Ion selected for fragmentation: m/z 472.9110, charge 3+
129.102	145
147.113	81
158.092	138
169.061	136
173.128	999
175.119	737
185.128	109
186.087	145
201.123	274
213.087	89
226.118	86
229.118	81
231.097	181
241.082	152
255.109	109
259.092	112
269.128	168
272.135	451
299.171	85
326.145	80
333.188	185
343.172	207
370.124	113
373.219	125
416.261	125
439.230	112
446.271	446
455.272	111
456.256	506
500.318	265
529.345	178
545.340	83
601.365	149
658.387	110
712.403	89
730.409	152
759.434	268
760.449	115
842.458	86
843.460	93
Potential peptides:
1. SIEEEVETPQKK (90%)
Theoretical neutral mass: 1415.7144 Da; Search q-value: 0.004; Protein match: Nucleolar protein 56 (AXG93_2415s1090, A0A176VUP9); Position in protein: 597-608; Protein's organism: Marchantia polymorpha; Measured neutral mass: 1415.711 Da; Peptide ends: one end was not made by the enzyme; Order taken from the database: S1-I2, E3-V6, P9-K11
Peak assignments: {"y1-H2O": 129.102, "y1": 147.113, "a2": 173.128, "b2": 201.123, "y4": 500.318, "y5": 601.365, "y6-H2O": 712.403, "y6": 730.409}

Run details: Origin (species): Marchantia polymorpha. Digestion was done with trypsin. Which instrument and fragmentation? Orbitrap Exploris 480 and HCD.